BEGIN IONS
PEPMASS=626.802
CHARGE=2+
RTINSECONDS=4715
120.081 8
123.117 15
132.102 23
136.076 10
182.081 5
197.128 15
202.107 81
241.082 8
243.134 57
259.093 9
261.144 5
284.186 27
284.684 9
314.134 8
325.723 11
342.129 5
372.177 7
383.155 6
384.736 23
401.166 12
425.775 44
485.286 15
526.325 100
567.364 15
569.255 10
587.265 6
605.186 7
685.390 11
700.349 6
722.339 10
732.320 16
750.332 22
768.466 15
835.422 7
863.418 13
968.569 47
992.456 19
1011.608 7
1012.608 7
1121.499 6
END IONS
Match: YPSESSVLEEL [90%]
Modifications: none; Calculated monoisotopic mass: 1251.5871 Da; Backbone bonds with an ion: 4 of 10; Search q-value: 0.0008; Precursor neutral mass: 1251.589 Da; Residues the ladder does not order: Y1-V7
Ions assigned:
mz,ion
132.102,y1
136.076,Imm-Y
243.134,y2-H2O
261.144,y2
314.134,PSE internal
372.177,y3-H2O
401.166,PSES internal
587.265,PSESSV internal
722.339,a7
732.320,b7-H2O
750.332,b7
835.422,a8
863.418,b8
992.456,b9
1121.499,b10

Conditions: The sample originates from Homo sapiens. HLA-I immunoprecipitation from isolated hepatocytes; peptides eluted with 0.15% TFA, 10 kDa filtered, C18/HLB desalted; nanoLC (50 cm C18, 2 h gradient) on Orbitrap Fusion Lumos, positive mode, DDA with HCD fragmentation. The sample: extract: HLA-I bound peptides (immunoprecipitation). Peptides analyzed as is, no protease digest. The instrument in this experiment was Orbitrap Fusion Lumos; ions were fragmented by HCD.